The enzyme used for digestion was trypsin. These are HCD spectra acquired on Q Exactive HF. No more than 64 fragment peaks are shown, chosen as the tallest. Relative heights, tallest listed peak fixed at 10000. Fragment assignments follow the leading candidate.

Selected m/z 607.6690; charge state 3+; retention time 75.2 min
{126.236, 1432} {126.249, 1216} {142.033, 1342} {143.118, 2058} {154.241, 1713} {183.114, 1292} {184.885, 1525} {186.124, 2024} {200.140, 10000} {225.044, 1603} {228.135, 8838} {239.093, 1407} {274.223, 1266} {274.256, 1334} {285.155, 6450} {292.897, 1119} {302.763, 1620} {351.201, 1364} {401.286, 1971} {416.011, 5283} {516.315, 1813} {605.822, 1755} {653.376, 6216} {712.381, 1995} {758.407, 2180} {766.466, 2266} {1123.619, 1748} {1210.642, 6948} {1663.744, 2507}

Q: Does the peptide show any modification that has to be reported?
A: The answer is no.

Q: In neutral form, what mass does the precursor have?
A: Take the m/z, subtract 1.00728, multiply what remains by 3, and you get 1819.985 Da.

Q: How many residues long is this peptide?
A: 16 residues long.

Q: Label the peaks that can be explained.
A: a2+ = 200.140, b2+ = 228.135, b3+ = 285.155, y3+ = 401.286, y4+ = 516.315, y10++ = 605.822, y5+ = 653.376, y12++ = 712.381, b14-H2O++ = 758.407, y6+ = 766.466, y9+ = 1123.619, y10+ = 1210.642

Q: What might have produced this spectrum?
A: NLGINVSDELIHDLIR, high

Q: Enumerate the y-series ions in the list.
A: y3, y4, y5, y6, y9, y10 and y12.

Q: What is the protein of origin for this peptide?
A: Calcium-binding protein E63-1 (Eip63F-1, P48593), residues 66 to 81 (shared; other genes: 1).

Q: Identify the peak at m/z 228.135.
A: m/z 228.135 is b2+: the first 2 residues (NL), charge 1+.

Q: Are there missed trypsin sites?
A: The peptide contains none.